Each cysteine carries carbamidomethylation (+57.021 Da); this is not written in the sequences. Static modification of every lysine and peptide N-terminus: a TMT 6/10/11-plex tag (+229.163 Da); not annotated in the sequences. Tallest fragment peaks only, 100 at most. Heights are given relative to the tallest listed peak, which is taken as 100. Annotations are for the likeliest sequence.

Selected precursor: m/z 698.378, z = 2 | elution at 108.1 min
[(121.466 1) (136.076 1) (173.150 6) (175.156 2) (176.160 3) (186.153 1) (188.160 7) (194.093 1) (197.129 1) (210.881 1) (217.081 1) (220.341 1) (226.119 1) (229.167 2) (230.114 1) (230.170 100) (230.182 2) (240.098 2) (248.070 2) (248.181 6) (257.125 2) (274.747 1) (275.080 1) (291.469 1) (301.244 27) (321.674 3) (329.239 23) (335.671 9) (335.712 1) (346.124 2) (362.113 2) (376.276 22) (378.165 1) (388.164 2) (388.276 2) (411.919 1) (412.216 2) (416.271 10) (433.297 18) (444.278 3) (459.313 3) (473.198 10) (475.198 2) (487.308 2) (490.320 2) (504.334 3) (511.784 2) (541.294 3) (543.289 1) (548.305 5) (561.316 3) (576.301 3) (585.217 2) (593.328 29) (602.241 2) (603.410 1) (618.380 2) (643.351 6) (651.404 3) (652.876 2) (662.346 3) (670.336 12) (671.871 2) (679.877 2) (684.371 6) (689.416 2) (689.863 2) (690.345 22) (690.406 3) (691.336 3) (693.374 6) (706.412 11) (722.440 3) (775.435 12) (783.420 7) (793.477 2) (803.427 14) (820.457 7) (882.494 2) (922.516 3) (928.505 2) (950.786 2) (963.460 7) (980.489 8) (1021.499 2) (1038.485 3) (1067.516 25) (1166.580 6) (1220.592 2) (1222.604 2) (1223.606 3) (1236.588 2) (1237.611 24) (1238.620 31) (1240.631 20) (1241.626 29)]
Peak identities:
230.170 intact tag
301.244 a1
329.239 b1
362.113 internal SCN
376.276 y1
388.164 internal CNI
388.276 a2
416.271 b2
433.297 y2
475.198 internal SCNI
548.305 a3
576.301 b3
593.328 y3
662.346 a4
689.863 p-NH3++
690.345 b4
706.412 y4
775.435 a5
803.427 b5
820.457 y5
963.460 b6
980.489 y6
1067.516 y7
Suggested sequence: VSCNICGK
Reliability: 0.99
Other candidates: none
Calculated mass: 1394.7416 Da | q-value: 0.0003

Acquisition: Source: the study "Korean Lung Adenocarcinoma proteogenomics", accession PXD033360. Sample: Homo sapiens. Sample conditions: material: lung tissue; clinical group: never-smoker lung adenocarcinoma without EGFR or ALK alteration; extract: tryptic peptides, high-pH reversed-phase fraction, global proteome; fraction: 8. The protein sample was treated with trypsin for digestion. The measurements used Q Exactive as the mass spectrometer and HCD for fragmentation.